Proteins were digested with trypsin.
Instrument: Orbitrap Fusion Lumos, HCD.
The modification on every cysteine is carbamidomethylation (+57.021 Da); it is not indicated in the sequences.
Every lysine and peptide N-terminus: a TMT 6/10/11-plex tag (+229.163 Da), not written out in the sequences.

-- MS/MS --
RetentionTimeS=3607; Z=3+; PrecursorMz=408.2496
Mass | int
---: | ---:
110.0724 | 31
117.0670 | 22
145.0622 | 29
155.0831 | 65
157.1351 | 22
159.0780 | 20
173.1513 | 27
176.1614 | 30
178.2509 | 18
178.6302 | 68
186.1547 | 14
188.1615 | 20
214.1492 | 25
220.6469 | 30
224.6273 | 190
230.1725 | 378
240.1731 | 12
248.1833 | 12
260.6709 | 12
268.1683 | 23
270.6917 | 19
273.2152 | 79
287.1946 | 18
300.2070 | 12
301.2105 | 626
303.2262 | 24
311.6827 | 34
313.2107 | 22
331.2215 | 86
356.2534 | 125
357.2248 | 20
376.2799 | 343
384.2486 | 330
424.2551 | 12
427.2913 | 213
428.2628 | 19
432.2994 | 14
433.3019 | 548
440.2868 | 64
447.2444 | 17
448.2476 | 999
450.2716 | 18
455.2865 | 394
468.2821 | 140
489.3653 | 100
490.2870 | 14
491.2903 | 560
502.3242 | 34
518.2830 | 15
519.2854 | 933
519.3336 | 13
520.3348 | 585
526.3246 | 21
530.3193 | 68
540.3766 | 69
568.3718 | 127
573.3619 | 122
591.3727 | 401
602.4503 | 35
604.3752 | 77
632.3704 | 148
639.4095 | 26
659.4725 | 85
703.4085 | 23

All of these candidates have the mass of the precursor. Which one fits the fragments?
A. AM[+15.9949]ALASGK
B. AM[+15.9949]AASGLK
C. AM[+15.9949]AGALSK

Answer: A (AM[+15.9949]ALASGK).

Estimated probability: 99%
Marked peaks: 376.2799 [y1]; 433.3019 [y2]; 520.3348 [y3]; 260.6709 [y3++]; 591.3727 [y4]; 301.2105 [b1]; 448.2476 [b2]; 519.2854 [b3]; 632.3704 [b4]; 703.4085 [b5]; 502.3242 [y3-H2O]; 573.3619 [y4-H2O]; 384.2486 [b2-CH4SO]; 455.2865 [b3-CH4SO]; 568.3718 [b4-CH4SO]; 639.4095 [b5-CH4SO]; 273.2152 [a1]; 491.2903 [a3]; 604.3752 [a4]; 117.0670 [internal SG-CO]; 145.0622 [internal SG]; 159.0780 [internal AS]; 230.1725 [intact tag]